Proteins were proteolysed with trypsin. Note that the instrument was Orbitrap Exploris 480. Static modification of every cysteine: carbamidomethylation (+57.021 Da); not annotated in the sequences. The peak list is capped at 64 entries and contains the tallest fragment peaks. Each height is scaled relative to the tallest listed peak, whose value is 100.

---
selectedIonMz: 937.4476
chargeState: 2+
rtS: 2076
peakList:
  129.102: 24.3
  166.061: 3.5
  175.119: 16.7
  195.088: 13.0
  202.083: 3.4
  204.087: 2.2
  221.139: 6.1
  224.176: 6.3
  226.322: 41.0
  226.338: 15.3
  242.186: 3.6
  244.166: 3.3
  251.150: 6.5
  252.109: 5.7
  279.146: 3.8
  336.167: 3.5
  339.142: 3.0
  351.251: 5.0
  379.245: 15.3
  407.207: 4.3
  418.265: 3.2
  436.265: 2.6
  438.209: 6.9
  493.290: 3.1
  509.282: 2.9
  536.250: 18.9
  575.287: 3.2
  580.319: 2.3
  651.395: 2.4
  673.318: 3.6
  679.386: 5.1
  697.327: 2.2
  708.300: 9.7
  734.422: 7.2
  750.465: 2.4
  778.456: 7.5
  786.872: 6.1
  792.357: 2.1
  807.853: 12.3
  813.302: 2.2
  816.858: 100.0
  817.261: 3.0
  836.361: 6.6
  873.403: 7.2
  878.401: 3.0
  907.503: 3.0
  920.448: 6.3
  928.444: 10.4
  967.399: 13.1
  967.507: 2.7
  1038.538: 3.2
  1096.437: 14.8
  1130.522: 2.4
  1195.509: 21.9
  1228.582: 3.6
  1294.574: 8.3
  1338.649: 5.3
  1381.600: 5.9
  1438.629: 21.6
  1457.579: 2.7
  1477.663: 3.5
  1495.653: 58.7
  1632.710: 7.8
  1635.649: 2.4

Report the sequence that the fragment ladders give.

Precursor m/z 937.4476 at 2+ works out to 1872.881 Da neutral mass.

y ladder from the C-terminus, baseline water + proton = 19.018:
y1 175.119: +156.101 = R
y3 407.207: +232.088 = possibly M + T (order not shown)
y4 536.250: +129.043 = E
y6 708.300: +172.050 = possibly D + G (order not shown)
y7 836.361: +128.061 = Q
y8 967.399: +131.038 = M
y9 1096.437: +129.038 = E
y10 1195.509: +99.072 = V
y11 1294.574: +99.065 = V
y12 1381.600: +87.026 = S
y13 1438.629: +57.029 = G
y14 1495.653: +57.024 = G
y15 1632.710: +137.057 = H
From the last y ion to the intact peptide (MH+): 241.18 = possibly K + L/I (order not shown)

Start at 1.007 (a proton) and follow the b series from the N-terminus:
b2 242.186: +241.179 = possibly K + L/I (order not shown)
b3 379.245: +137.059 = H
b4 436.265: +57.020 = G
b5 493.290: +57.025 = G
b6 580.319: +87.029 = S
b7 679.386: +99.067 = V
b8 778.456: +99.070 = V
b9 907.503: +129.047 = E
b10 1038.538: +131.035 = M
b? 1338.649: +300.111 = possibly H + Y, or N + W (order not shown)

Sequence with mass gaps: {241.179}HGGSVVEMQ{172.050}E{232.088}R.

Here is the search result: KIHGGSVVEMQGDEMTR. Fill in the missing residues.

Gap 241.179 -> KI (241.179)
Gap 172.050 -> GD (172.048)
Gap 232.088 -> MT (232.088)
Peptide mass: 1872.882 Da (calculated).

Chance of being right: 0.99
Annotated peaks: y1+ 175.119, y3+ 407.207, y4+ 536.250, y6+ 708.300, y7+ 836.361, y8+ 967.399, y9+ 1096.437, y10+ 1195.509, y11+ 1294.574, y12+ 1381.600, y13+ 1438.629, y14+ 1495.653, y15+ 1632.710, y15++ 816.858, y16++ 873.403, b2+ 242.186, b3+ 379.245, b4+ 436.265, b5+ 493.290, b6+ 580.319, b7+ 679.386, b8+ 778.456, b9+ 907.503, b10+ 1038.538, b13+ 1338.649, y15-H2O++ 807.853, b2-H2O+ 224.176, b11-NH3++ 575.287, a3+ 351.251, a7+ 651.395, a8+ 750.465, prec-H2O++ 928.444, int. HG 195.088, int. GGS 202.083, int. IH 251.150, int. HGG 252.109, int. HGGS 339.142